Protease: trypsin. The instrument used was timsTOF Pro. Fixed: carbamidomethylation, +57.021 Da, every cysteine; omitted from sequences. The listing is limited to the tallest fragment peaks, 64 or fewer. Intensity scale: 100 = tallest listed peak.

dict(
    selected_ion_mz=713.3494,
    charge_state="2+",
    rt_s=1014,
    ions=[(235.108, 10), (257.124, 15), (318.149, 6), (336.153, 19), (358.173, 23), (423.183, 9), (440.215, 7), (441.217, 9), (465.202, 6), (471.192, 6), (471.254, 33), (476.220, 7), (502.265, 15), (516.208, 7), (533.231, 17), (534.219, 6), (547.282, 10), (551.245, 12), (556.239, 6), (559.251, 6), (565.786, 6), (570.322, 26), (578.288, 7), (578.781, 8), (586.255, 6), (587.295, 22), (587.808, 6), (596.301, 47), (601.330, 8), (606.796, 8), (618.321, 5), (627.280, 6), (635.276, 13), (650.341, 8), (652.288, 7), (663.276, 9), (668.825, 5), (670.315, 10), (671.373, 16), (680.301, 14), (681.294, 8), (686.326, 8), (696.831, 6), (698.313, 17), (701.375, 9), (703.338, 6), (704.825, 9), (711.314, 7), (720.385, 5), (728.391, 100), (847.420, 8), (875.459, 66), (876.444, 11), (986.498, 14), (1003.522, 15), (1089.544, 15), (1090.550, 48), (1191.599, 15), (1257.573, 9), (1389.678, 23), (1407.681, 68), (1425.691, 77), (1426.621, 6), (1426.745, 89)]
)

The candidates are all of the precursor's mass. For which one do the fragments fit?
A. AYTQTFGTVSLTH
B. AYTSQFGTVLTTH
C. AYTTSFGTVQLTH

The answer is B. Matched ions (b and y): 6 for A, 17 for B and 6 for C.

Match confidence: 0.99
Fragment annotation: 728.391 is y7, 1425.691 is prec, 875.459 is y8, 1090.550 is y10, 596.301 is y11^2, 471.254 is y4, 570.322 is y5, 358.173 is y3, 587.295 is y11-H2O^2, 336.153 is b3, 698.313 is b6, 533.231 is b5-H2O, 671.373 is y6, 257.124 is y2, 502.265 is y9^2, 1003.522 is y9, 1191.599 is y11, 986.498 is y9-NH3, 680.301 is b6-H2O, 551.245 is b5, 235.108 is b2, 670.315 is a6, 423.183 is b4, 681.294 is b6-NH3, 534.219 is b5-NH3, 318.149 is b3-H2O, 668.825 is y12-H2O^2